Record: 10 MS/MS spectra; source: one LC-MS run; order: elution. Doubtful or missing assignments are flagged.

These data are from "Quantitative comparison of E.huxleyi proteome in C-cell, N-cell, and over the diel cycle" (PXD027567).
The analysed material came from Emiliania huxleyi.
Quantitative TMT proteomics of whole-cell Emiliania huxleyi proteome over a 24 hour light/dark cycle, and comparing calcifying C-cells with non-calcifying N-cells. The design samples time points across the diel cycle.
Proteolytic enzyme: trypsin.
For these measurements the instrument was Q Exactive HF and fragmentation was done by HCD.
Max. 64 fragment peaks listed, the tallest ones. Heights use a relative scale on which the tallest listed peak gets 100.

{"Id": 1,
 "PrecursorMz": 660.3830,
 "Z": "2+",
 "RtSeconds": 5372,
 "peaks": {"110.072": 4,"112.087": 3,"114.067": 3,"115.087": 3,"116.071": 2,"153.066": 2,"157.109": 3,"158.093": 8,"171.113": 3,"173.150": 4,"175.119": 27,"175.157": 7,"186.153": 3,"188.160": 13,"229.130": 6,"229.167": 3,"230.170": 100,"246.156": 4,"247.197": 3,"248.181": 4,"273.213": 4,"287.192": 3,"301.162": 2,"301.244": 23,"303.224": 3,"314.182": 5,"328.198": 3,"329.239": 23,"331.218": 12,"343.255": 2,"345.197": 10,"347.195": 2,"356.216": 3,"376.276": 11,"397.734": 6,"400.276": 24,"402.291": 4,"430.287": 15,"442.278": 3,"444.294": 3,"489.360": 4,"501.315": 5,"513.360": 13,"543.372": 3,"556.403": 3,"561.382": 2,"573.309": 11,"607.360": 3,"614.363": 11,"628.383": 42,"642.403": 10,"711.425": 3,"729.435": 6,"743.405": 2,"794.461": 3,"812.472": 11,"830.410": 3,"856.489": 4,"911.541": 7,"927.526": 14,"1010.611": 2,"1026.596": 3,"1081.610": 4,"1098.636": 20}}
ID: (+229.16)-DIDQELK(+229.16) via the M+1 peak
Reliability: very low, 35%
Peak assignments: y(1) +K(+229.16) at 376.276; y(2) +L at 489.360; b(1) +(+229.16)-D at 345.197; b(3) +ID at 573.309; b(5) +QE at 830.410; y(4)-NH3 at 729.435; a(2) at 430.287; cleaved tag at 230.170

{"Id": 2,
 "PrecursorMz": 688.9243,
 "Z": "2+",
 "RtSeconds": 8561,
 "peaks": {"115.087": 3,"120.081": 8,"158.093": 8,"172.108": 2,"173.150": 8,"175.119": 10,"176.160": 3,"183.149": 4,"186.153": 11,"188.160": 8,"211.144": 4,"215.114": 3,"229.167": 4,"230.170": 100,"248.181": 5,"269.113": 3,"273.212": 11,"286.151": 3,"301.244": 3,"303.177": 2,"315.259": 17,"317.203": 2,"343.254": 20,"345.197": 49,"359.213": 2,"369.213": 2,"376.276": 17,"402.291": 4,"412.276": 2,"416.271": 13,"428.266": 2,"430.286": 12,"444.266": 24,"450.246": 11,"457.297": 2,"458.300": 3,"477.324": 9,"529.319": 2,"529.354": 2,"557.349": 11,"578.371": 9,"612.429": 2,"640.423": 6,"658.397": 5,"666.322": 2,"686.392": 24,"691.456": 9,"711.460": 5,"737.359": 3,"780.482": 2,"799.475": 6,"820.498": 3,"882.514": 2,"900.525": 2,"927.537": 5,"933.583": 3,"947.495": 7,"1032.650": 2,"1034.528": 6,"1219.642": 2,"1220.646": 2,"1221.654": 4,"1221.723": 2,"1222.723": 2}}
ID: (+229.16)-DVLELTTK(+229.16)
Reliability: high, 99%
Theoretical neutral mass: 1375.8328 Da
Bonds covered: 7 of 7
Peak assignments: y(1) +K(+229.16) at 376.276; y(2) +T at 477.324; y(3) +T at 578.371; y(4) +L at 691.456; y(5) +E at 820.498; y(6) +L at 933.583; y(7) +V at 1032.650; b(1) +(+229.16)-D at 345.197; b(2) +V at 444.266; b(3) +L at 557.349; b(4) +E at 686.392; b(5) +L at 799.475; b(6) +T at 900.525; b(6)-H2O at 882.514; a(1) at 317.203; a(2) at 416.271; a(3) at 529.354; a(4) at 658.397; cleaved tag at 230.170

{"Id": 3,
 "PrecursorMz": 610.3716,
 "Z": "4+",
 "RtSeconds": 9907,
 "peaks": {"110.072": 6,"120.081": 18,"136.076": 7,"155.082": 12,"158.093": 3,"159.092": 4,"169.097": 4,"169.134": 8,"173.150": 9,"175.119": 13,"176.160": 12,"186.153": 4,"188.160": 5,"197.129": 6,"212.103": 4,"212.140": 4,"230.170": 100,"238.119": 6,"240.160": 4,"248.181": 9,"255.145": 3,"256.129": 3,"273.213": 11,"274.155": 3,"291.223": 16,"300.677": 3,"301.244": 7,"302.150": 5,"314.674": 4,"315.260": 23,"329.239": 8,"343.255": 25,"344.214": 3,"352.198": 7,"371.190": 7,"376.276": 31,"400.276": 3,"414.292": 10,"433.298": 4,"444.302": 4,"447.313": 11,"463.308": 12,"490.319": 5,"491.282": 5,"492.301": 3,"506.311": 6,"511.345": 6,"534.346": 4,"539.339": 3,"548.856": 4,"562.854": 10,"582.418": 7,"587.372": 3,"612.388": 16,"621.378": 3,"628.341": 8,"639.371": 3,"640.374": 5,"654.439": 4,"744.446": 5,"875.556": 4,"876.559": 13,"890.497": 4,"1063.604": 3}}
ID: (+229.16)-LRPTLSNLVPGTPVAASASK(+229.16) via the M+1 peak
Reliability: fairly high, 90%
Theoretical neutral mass: 2436.4470 Da
Bonds covered: 8 of 19
Peak assignments: y(1) +K(+229.16) at 376.276; y(2) +S at 463.308; y(3) +A at 534.346; y(4) +S at 621.378; b(1) +(+229.16)-L at 343.255; b(7)²⁺ at 506.311; b(8)²⁺ +L at 562.854; b(9)²⁺ +V at 612.388; a(1) at 315.260; int(PGT-H2O) at 238.119; int(PGT) at 256.129; cleaved tag at 230.170

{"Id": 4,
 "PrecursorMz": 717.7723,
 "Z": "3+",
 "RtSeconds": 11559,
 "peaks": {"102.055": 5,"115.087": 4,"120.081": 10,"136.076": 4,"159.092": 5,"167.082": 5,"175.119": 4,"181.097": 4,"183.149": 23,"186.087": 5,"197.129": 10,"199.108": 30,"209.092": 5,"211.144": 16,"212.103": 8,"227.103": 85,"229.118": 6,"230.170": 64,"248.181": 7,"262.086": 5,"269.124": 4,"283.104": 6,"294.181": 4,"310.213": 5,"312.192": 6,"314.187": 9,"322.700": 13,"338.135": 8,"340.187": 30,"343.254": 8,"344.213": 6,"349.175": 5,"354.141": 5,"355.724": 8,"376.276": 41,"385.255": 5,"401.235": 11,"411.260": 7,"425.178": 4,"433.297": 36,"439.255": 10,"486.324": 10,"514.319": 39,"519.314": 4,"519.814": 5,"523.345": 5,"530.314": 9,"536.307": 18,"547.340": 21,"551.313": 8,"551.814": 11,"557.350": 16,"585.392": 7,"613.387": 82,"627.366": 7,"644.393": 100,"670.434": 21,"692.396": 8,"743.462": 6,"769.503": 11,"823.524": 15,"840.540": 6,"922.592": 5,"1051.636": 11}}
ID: (+229.16)-GGGLVQGRPRGAGLAAAALAR via the M+3 peak
Reliability: low, 50%
Peak assignments: y(1) +R at 175.119; b(2) +(+229.16)-GG at 344.213; b(3) +G at 401.235; b(4) +L at 514.319; b(5) +V at 613.387; a(4) at 486.324; a(5) at 585.392; cleaved tag at 230.170

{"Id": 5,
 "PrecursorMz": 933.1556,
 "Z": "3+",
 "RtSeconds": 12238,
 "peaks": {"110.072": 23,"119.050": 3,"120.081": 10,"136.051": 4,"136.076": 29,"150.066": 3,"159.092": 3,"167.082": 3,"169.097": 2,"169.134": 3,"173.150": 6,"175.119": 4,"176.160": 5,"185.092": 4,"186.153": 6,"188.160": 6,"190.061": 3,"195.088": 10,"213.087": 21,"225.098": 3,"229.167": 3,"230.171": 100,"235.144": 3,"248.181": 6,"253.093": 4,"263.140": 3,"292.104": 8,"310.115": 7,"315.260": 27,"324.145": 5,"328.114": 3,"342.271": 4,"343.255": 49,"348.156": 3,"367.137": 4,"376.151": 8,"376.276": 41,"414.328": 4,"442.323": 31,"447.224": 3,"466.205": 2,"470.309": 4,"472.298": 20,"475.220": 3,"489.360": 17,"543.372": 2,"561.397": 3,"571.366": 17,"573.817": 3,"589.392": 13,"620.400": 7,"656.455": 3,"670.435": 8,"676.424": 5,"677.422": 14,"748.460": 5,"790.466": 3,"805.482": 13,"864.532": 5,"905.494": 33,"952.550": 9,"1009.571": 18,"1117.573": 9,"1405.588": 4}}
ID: (+229.16)-IVFSNDPDYVVGDHGFGAGMLK(+229.16) via the M+1 peak
Reliability: high, 99%
Theoretical neutral mass: 2795.4358 Da
Bonds covered: 16 of 21
Peak assignments: y(1) +K(+229.16) at 376.276; y(2) +L at 489.360; y(3) +M at 620.400; y(4) +G at 677.422; y(5) +A at 748.460; y(6) +G at 805.482; y(7) +F at 952.550; y(8) +G at 1009.571; y(9)²⁺ +H at 573.817; b(1) +(+229.16)-I at 343.255; b(2) +V at 442.323; b(3) +F at 589.392; b(4) +S at 676.424; b(5) +N at 790.466; b(6) +D at 905.494; b(8) +PD at 1117.573; a(1) at 315.260; a(2) at 414.328; a(3) at 561.397; int(DP-CO) at 185.092; int(HG) at 195.088; int(DP) at 213.087; int(DH-CO) at 225.098; int(YV-CO) at 235.144; int(DH) at 253.093; int(YV) at 263.140; int(GDH) at 310.115; int(DPD) at 328.114; int(GDHG) at 367.137; int(PDY) at 376.151; int(PDYV) at 475.220; immonium H at 110.072; immonium F at 120.081; immonium Y at 136.076; cleaved tag at 230.171

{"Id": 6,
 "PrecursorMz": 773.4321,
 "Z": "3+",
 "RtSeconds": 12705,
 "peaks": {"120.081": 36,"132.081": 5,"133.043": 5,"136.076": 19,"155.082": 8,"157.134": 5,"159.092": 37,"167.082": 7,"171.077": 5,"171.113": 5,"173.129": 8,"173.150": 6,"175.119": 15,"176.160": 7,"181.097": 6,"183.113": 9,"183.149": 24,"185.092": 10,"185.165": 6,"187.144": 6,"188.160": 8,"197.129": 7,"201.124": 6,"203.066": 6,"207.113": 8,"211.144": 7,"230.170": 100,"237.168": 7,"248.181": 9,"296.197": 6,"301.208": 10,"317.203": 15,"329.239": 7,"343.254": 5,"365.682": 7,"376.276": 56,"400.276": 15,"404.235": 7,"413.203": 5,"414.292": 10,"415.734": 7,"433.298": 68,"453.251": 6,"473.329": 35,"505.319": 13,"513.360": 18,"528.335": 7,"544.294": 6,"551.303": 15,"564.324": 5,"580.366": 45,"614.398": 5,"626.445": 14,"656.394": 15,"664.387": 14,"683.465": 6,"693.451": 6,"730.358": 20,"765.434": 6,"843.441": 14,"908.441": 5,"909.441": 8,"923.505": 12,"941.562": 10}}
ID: (+229.16)-SSFLTTGPISDSTTLFGK(+229.16) via the M+1 peak
Reliability: high, 99%
Theoretical neutral mass: 2316.2619 Da
Bonds covered: 10 of 17
Peak assignments: y(1) +K(+229.16) at 376.276; y(2) +G at 433.298; y(3) +F at 580.366; y(4) +L at 693.451; b(1) +(+229.16)-S at 317.203; b(2) +S at 404.235; b(3) +F at 551.303; b(4) +L at 664.387; b(5) +T at 765.434; b(7) +TG at 923.505; int(PISD) at 413.203; immonium F at 120.081; cleaved tag at 230.170

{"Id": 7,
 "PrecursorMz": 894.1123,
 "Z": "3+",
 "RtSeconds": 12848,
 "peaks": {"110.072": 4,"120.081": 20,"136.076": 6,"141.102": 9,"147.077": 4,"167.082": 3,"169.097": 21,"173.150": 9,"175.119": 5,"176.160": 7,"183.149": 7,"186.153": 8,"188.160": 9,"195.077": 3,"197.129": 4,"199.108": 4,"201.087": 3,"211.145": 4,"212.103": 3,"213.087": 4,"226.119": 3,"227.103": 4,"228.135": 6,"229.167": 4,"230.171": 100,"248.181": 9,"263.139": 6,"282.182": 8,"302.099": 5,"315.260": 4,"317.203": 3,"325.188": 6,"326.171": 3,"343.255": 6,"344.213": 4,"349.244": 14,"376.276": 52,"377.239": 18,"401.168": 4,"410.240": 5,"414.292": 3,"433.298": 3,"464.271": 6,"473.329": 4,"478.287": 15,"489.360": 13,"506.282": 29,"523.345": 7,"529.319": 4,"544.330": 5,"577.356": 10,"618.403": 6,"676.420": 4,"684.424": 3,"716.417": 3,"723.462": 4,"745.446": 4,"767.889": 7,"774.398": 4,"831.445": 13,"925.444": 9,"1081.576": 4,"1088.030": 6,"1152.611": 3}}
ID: (+229.16)-FEPLDGEEGASGFEFAQEIK(+229.16) and a sodium ion in place of a proton (+21.982 Da), position not fixed by the fragments
Reliability: low, 40%
Peak assignments: y(1) +K(+229.16) at 376.276; y(2) +I at 489.360; y(3) +E at 618.403; y(12)²⁺ at 767.889; y(15)²⁺ +GEE at 925.444; y(18)²⁺ +PLD at 1088.030; b(1) +(+229.16)-F at 377.239; b(2) +E at 506.282; b(4) +PL at 716.417; b(5) +D at 831.445; a(1) at 349.244; a(2) at 478.287; int(DGE) at 302.099; int(PLD) at 326.171; immonium F at 120.081; cleaved tag at 230.171

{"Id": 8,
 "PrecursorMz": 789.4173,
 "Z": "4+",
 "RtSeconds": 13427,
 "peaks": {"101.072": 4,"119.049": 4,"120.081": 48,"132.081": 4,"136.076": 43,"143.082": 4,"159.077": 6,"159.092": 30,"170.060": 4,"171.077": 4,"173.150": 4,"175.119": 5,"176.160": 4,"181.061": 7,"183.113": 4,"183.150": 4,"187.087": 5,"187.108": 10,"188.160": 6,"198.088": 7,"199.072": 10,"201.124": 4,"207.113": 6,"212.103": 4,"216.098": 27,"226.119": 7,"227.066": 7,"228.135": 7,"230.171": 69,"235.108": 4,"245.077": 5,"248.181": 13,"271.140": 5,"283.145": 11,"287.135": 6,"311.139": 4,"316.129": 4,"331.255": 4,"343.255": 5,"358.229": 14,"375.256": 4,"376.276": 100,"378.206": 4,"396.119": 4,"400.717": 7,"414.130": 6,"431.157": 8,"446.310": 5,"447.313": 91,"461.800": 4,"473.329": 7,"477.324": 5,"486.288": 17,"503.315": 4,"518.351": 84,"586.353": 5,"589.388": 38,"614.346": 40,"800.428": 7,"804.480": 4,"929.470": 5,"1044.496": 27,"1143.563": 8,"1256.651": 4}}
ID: (+229.16)-QQQWEDVINTNLNGVFYASQAAAK(+229.16) via the M+1 peak
Reliability: fairly high, 95%
Theoretical neutral mass: 3152.6297 Da
Bonds covered: 13 of 23
Peak assignments: y(1) +K(+229.16) at 376.276; y(2) +A at 447.313; y(3) +A at 518.351; y(4) +A at 589.388; y(6) +SQ at 804.480; b(1) +(+229.16)-Q at 358.229; b(2) +Q at 486.288; b(3) +Q at 614.346; b(4) +W at 800.428; b(5) +E at 929.470; b(6) +D at 1044.496; b(7) +V at 1143.563; b(8) +I at 1256.651; a(3) at 586.353; int(AA) at 143.082; int(AS) at 159.077; int(NT-H2O) at 198.088; int(YA-CO) at 207.113; int(NT) at 216.098; int(ED-H2O) at 227.066; int(IN) at 228.135; int(YA) at 235.108; int(ED) at 245.077; int(NGV) at 271.140; int(FY-CO) at 283.145; int(ASQ) at 287.135; int(FY) at 311.139; int(WE) at 316.129; int(WED) at 431.157; immonium Q at 101.072; immonium F at 120.081; immonium Y at 136.076; immonium W at 159.092; cleaved tag at 230.171

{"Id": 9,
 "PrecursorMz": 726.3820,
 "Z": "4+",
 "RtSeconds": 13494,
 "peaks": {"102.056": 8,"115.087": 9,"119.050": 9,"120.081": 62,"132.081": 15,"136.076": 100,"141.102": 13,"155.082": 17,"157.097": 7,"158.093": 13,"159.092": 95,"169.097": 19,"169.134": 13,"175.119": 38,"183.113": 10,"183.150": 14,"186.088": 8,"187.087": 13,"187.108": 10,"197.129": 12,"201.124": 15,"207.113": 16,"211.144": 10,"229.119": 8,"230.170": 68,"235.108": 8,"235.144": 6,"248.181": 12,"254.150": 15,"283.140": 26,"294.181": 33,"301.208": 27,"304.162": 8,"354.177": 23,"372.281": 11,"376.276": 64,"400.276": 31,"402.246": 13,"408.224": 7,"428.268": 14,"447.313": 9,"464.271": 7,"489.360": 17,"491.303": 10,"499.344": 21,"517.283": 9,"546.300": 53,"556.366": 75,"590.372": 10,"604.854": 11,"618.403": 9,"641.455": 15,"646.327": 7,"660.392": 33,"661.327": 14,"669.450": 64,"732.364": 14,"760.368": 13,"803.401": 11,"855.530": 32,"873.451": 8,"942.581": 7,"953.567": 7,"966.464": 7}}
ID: (+229.16)-AVVGIWPANAVGDDIEVYAADGSGAVR via the M+1 peak
Reliability: high, 99%
Theoretical neutral mass: 2900.4871 Da
Bonds covered: 13 of 26
Peak assignments: y(1) +R at 175.119; y(4) +GAV at 402.246; y(6) +GS at 546.300; y(7) +D at 661.327; y(8) +A at 732.364; y(9) +A at 803.401; y(10) +Y at 966.464; b(1) +(+229.16)-A at 301.208; b(2) +V at 400.276; b(3) +V at 499.344; b(4) +G at 556.366; b(5) +I at 669.450; b(6) +W at 855.530; y(1)-NH3 at 158.093; a(2) at 372.281; a(5) at 641.455; int(PA-CO) at 141.102; int(VG) at 157.097; int(PA) at 169.097; int(AN) at 186.088; int(DI-CO) at 201.124; int(YA-CO) at 207.113; int(DI) at 229.119; int(YA) at 235.108; int(PAN) at 283.140; int(PANA) at 354.177; immonium E at 102.056; immonium Y at 136.076; immonium W at 159.092; cleaved tag at 230.170

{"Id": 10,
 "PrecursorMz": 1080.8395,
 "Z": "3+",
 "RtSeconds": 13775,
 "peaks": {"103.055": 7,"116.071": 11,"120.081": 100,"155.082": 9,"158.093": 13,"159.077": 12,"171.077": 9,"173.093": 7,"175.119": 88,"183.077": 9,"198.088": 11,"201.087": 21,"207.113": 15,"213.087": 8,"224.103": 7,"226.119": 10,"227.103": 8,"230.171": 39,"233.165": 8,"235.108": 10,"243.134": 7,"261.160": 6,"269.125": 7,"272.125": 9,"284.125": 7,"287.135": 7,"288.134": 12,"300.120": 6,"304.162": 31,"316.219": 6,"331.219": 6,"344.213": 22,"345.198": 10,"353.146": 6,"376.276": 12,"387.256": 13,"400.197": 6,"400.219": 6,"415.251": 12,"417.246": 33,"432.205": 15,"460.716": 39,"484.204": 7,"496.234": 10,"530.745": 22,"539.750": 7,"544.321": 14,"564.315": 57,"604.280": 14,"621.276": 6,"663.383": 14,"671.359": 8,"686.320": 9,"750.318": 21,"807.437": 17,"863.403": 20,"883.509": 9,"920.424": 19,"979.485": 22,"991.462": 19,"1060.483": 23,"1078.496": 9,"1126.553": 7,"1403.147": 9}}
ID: (+229.16)-DM(+15.99)EELGASFASASTEAEAAFGDGSVFLER via the M+1 peak
Reliability: high, 99%
Theoretical neutral mass: 3238.4815 Da
Bonds covered: 15 of 28
Peak assignments: y(1) +R at 175.119; y(2) +E at 304.162; y(3) +L at 417.246; y(4) +F at 564.315; y(5) +V at 663.383; y(7) +GS at 807.437; y(9) +GD at 979.485; y(10) +F at 1126.553; b(1) +(+229.16)-D at 345.198; b(3) +M(+15.99)E at 621.276; b(4) +E at 750.318; b(5) +L at 863.403; b(6) +G at 920.424; b(7) +A at 991.462; b(8) +S at 1078.496; y(1)-NH3 at 158.093; y(2)-NH3 at 287.135; y(3)-NH3 at 400.219; b(4)-CH4SO at 686.320; b(8)-H2O at 1060.483; int(AS) at 159.077; int(EA-CO) at 173.093; int(EA-H2O) at 183.077; int(EA) at 201.087; int(SF-CO) at 207.113; int(FL-CO) at 233.165; int(SF) at 235.108; int(EL) at 243.134; int(FL) at 261.160; int(AEA) at 272.125; immonium F at 120.081; cleaved tag at 230.171